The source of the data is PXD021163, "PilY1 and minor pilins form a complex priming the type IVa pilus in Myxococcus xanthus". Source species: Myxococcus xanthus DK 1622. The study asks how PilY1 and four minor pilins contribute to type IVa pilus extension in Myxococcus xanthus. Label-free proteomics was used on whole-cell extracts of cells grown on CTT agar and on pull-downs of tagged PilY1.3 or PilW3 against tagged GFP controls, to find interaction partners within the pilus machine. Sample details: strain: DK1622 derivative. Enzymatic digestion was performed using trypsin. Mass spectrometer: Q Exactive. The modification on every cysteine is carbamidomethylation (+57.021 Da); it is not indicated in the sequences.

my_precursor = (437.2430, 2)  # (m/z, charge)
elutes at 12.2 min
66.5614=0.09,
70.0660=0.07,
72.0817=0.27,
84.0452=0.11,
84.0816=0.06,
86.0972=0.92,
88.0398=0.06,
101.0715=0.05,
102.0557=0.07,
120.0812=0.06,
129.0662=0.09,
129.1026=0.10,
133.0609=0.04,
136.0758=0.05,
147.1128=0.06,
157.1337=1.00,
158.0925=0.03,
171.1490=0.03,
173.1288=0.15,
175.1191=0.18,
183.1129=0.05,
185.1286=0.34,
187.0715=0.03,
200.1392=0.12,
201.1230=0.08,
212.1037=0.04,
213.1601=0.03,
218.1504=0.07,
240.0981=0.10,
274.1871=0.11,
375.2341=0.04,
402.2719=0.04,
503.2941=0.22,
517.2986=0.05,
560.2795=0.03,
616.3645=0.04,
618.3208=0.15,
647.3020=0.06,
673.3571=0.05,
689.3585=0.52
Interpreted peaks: 175.1191 = y1+ +R | 375.2341 = y3+ +SI | 503.2941 = y4+ +Q | 618.3208 = y5+ +D | 689.3585 = y6+ +A | 185.1286 = b2+ +AL | 158.0925 = y1-NH3+ | 157.1337 = a2+ | 173.1288 = int SI-CO | 183.1129 = int SI-H2O | 187.0715 = int AD | 201.1230 = int SI | 84.0452 = imm(Q-NH3) | 86.0972 = imm(L/I) | 88.0398 = imm(D) | 101.0715 = imm(Q)
Best hit: ALADQSIR (almost certain, 99%)
Modified residues: none
Chemical formula: C36H64N12O13
Calculated mass: 872.4716 Da
Protein match: Methyl accepting chemotaxis protein (MXAN_3668, Q1D668)
Observed mass: 872.471 Da
Order not fixed by the main ion series: A1-L2, S6-I7